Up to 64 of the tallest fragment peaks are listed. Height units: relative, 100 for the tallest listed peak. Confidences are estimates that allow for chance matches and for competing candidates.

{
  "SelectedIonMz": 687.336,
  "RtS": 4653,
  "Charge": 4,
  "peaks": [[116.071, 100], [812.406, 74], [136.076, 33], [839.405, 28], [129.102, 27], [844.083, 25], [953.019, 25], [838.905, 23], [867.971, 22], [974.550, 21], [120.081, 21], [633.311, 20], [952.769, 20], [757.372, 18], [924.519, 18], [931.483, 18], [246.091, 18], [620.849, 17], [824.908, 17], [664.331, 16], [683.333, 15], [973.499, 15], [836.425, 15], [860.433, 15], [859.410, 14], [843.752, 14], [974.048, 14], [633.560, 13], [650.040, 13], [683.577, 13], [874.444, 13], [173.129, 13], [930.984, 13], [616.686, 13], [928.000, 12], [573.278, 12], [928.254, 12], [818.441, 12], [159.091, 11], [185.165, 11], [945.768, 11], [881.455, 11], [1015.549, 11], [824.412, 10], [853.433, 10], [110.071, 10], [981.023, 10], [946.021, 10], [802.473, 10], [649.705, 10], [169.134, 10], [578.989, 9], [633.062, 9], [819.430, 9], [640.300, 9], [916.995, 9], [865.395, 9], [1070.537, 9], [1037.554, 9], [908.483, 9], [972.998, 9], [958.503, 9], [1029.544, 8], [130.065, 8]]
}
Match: LRGPSWDPFRDWYPHSRLFDQA
Estimated probability: 90%
Not ruled out: none
Elemental formula: C128H176N36O33 | Monoisotopic mass: 2745.3201 Da | Explained intensity: 30% | Protein's organism: Homo sapiens | Neutral mass: 2745.315 Da | Stretches of unproven order: L1-D7, P8-D11, S16-D20, Q21-A22
Fragment ions: y7 836.425, y8 973.499, y9 1070.537, b7 812.406, b11++ 664.331, b12++ 757.372, b13++ 838.905, b20+++ 843.752, int PFRDWY 865.395, imm(H) 110.071, imm(F) 120.081, imm(Y) 136.076, imm(W) 159.091, b13++ isotope 839.405, b20+++ isotope 844.083

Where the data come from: The study covers Escherichia coli and Homo sapiens. Recorded for this sample: strain: A549; material: cells. No protease was added before measurement. MS instrument: Orbitrap Exploris 480 | fragmentation: HCD.